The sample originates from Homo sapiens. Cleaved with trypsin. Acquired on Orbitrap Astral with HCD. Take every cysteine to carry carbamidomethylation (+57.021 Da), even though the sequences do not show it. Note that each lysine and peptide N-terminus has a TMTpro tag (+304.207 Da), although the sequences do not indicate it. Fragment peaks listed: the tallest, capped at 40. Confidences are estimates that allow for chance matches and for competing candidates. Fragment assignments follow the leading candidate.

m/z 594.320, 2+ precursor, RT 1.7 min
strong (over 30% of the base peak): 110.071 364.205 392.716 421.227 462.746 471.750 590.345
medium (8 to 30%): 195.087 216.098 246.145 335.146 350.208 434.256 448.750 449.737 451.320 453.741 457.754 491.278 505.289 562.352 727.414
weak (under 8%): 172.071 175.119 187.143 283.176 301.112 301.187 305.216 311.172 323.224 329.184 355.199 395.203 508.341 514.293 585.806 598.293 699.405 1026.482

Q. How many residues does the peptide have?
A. 9 residues long.

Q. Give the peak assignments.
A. {"246.145": "y2", "598.293": "y6", "434.256": "b1", "491.278": "b2", "590.345": "b3", "364.205": "b4(2+)", "392.716": "b5(2+)", "421.227": "b6(2+)", "471.750": "b7(2+)", "329.184": "y3-H2O", "355.199": "b4-H2O(2+)", "462.746": "b7-H2O(2+)", "562.352": "a3", "585.806": "precursor-NH3(2+)", "195.087": "internal HG", "216.098": "internal GGT", "110.071": "imm H", "305.216": "cleaved tag"}

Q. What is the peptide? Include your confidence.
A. EGVHGGTLN
Conf.: 99%

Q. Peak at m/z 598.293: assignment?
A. For m/z 598.293, the assignment is y6: the last 6 residues (HGGTLN), charge 1+.

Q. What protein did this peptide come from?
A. Isoform IIb of Profilin-2 (PFN2, P35080-2), residues 117 to 125.